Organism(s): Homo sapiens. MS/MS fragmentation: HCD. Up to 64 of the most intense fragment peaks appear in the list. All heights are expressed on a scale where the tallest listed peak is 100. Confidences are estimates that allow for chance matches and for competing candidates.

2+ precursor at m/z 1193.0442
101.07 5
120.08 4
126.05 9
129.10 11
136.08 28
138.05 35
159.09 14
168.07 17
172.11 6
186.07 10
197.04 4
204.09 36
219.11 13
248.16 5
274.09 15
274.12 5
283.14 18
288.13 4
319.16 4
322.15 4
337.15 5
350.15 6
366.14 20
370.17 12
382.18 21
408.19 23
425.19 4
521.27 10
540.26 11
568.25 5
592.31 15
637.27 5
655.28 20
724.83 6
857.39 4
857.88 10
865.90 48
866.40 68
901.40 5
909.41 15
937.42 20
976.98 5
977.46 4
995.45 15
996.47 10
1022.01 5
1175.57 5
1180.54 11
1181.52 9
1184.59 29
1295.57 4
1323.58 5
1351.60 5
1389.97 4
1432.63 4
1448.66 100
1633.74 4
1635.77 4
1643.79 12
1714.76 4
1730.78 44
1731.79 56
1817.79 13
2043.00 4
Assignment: FAYWSPGQPGNGQGSC[Carbamidomethyl]VALC[Carbamidomethyl]TK (0.99)
Calculated monoisotopic mass: 2384.0678 Da; Precursor error: +2.5 ppm; Explained intensity: 69%; Cleavages seen: 13 of 21; Source protein: Proteoglycan 3 (PRG3, Q9Y2Y8); Residues: 185-206; Order taken from the database: F1-A2, G7-Q8, G10-N11, G12-Q13, G14-V17, T21-K22
Fragment annotation: 101.07 [imm Q]; 120.08 [imm F]; 129.10 [y1-H2O]; 136.08 [imm Y]; 159.09 [imm W]; 219.11 [b2]; 248.16 [y2]; 274.12 [int(WS)]; 283.14 [int(PGQ)]; 322.15 [int(YW-CO)]; 350.15 [int(YW)]; 370.17 [int(SPGQ)]; 382.18 [b3]; 408.19 [y3]; 521.27 [y4]; 540.26 [a4]; 568.25 [b4]; 592.31 [y5]; 637.27 [b5-H2O]; 655.28 [b5]; 724.83 [y14++]; 857.39 [y17-NH3++]; 865.90 [y17++]; 866.40 [y17++ 13C]; 909.41 [y18++]; 937.42 [b8]; 977.46 [y9-H2O]; 995.45 [y9]; 1180.54 [y11]; 1351.60 [y13]; 1448.66 [y14]; 1633.74 [y16]; 1730.78 [y17]; 1731.79 [y17 13C]; 1817.79 [y18]